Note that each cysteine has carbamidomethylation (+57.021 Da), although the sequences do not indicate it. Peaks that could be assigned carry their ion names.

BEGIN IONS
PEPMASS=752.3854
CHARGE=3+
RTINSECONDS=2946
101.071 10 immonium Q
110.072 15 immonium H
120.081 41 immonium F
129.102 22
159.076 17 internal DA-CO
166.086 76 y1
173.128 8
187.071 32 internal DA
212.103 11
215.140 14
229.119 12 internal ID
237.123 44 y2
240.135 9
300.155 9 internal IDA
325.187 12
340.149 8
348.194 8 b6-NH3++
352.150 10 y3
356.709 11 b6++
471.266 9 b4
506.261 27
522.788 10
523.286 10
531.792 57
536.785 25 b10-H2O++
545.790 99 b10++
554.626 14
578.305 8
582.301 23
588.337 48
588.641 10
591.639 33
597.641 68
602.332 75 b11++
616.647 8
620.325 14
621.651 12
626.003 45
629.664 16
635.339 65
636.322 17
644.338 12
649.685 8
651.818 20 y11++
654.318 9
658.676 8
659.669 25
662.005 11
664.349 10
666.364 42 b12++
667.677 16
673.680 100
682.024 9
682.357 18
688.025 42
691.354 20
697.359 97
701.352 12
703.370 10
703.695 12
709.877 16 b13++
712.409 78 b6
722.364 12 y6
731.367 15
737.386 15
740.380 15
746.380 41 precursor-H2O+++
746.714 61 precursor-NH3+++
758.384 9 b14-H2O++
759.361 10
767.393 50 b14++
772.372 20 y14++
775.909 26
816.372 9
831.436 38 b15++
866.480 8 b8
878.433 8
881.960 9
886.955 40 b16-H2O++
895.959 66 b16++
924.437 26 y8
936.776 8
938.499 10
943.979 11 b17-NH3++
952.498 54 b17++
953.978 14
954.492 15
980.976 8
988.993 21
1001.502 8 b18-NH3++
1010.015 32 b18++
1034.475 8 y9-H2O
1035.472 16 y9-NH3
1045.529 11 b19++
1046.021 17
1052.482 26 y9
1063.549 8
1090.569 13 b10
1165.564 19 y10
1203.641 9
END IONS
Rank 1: RGKELQPGSHIQSDKEIDAF [99%]
Mods: none
Calculated monoisotopic mass: 2254.1342 Da
Neutral mass: 2254.134 Da
Residues whose order the peaks leave open: R1-E4, L5-Q6, P7-G8

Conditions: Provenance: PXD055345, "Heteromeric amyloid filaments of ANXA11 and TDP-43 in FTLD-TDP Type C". The sample was prepared from Homo sapiens. The sample: material: prefrontal cortex, sarkosyl-insoluble filament extract; clinical group: FTLD-TDP type C; extract: sarkosyl-insoluble, chymotrypsin digest; fraction: 4. The sample was digested using chymotrypsin. Peptides were fragmented with HCD and the spectra were recorded on Q Exactive Plus.